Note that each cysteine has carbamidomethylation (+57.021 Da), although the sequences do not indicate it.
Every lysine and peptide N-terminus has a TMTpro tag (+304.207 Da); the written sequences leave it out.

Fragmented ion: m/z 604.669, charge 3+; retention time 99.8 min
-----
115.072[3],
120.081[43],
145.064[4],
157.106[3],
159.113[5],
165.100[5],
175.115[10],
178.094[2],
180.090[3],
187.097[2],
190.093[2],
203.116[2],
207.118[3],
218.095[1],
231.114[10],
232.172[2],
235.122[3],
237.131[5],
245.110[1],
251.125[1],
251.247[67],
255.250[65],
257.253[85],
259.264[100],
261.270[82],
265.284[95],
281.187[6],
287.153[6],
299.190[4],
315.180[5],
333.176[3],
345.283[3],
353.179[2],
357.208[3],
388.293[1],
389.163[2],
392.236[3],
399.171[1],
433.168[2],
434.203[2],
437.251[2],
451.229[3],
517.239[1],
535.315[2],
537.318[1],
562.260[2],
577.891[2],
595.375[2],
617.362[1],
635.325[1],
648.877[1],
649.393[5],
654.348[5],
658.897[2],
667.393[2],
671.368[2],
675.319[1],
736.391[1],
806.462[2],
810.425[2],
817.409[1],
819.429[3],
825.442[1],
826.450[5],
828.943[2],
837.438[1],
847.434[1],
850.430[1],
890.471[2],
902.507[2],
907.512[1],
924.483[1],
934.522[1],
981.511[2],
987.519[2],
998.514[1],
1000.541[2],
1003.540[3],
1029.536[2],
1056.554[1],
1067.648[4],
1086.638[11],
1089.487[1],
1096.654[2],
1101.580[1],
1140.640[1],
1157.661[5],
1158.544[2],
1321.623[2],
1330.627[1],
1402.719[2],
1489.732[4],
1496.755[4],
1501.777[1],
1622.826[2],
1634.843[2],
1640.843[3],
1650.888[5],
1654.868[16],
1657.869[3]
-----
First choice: SFDKFQFER
Certainty: high
Also possible: n/a
Chemical formula: C72[13C]14H128N16[15N]4O22
Backbone bonds with an ion: 5 of 8
Precursor neutral mass: 1810.985 Da
Order not fixed by the main ion series: S1-D3, F7-E8
Matched peaks:
- y3, 451.229
- b3, 654.348
- b4, 1086.638
- b5²⁺, 617.362
- b8²⁺, 819.429
- y3-NH3, 434.203
- y4-NH3, 562.260
- y6-H2O, 1140.640
- y8-H2O, 1402.719
- b4-NH3²⁺, 535.315
- b8-H2O²⁺, 810.425
- immonium F, 120.081

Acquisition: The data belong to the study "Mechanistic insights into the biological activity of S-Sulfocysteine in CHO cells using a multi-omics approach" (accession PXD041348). The material is from Cricetulus griseus. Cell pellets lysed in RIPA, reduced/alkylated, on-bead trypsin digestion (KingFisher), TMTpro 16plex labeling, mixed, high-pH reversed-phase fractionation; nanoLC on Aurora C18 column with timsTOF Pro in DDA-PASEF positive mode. Enzymatic digestion was performed using trypsin. Instrument = timsTOF Pro.